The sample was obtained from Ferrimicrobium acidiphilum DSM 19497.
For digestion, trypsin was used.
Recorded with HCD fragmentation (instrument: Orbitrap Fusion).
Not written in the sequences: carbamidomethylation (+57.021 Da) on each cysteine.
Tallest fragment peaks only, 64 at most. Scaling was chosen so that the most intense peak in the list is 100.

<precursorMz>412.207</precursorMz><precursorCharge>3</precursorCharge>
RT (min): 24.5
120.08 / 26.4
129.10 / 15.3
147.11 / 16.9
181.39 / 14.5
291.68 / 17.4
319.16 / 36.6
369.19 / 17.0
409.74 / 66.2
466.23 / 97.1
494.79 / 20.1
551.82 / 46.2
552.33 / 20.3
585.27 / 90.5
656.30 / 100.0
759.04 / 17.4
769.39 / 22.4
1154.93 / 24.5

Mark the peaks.
147.11 -> y1 +K | 319.16 -> y3 +GD | 466.23 -> y4 +F | 369.19 -> b3 +RPN(deam) | 585.27 -> b5 +SE | 656.30 -> b6 +A | 769.39 -> b7 +I | 129.10 -> y1-H2O | 120.08 -> F immonium

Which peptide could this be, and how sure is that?
RPN(deam)SEAIFGDK (probable)

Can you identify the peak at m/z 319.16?
Ion y3 is the peak at m/z 319.16: the last 3 residues (GDK), charge 1+.

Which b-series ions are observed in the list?
b3, b5, b6 and b7.